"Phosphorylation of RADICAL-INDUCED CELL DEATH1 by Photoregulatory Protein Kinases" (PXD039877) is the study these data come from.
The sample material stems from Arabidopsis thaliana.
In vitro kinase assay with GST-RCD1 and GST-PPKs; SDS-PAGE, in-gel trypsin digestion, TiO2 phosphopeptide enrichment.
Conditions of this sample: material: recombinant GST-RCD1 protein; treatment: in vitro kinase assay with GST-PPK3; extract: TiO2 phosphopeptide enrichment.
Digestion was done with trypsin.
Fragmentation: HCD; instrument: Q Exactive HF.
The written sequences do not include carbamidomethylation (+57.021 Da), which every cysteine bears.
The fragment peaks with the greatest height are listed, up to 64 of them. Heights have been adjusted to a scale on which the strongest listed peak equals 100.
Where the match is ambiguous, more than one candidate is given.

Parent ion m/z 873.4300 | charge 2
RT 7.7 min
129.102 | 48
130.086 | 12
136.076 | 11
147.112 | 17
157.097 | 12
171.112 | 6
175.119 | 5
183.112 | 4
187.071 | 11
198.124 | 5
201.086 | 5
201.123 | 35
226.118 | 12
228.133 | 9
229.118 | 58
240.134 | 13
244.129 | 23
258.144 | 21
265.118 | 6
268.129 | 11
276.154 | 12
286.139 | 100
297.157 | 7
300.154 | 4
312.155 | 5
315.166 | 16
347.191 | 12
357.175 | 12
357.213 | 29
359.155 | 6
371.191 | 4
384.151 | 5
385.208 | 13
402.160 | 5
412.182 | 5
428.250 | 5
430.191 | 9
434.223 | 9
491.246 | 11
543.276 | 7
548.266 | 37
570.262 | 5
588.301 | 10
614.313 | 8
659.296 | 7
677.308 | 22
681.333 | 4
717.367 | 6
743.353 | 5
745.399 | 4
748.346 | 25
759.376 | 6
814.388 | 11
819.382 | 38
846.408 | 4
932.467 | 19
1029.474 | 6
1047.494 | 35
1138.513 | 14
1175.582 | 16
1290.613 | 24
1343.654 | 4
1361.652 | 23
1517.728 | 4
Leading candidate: VEGVADKDIAAEGGSAEK (firm)
Mods: none | Matched intensity: 85% | Bonds covered: 16 of 17 | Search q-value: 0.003 | Residues the ladder does not order: V1-E2
Ion assignments:
  286.139 b(3)
  229.118 b(2)
  129.102 y(1)-H2O
  819.382 y(9)
  548.266 y(6)
  201.123 a(2)
  1047.494 y(11)
  357.213 a(4)
  748.346 y(8)
  1290.613 y(13)
  1361.652 y(14)
  244.129 int. DK
  677.308 y(7)
  258.144 a(3)
  932.467 y(10)
  147.112 y(1)
  1175.582 y(12)
  315.166 int. ADK
  385.208 b(4)
  130.086 y(1)-NH3
  357.175 int. EGVA
  276.154 y(2)
  157.097 int. GV
  347.191 y(3)
  814.388 b(8)
  268.129 b(3)-H2O
  491.246 y(5)
  187.071 int. EG
  588.301 y(12)++
  228.133 int. GVA
  430.191 int. ADKD
  434.223 y(4)
  659.296 y(7)-H2O
  1029.474 y(11)-H2O
  171.112 int. VA
  359.155 int. DKD
  759.376 y(16)++
  428.250 int. KDIA
  201.086 int. AE
  681.333 y(14)++
  300.154 int. DIA
  1517.728 y(16)
  371.191 int. DIAA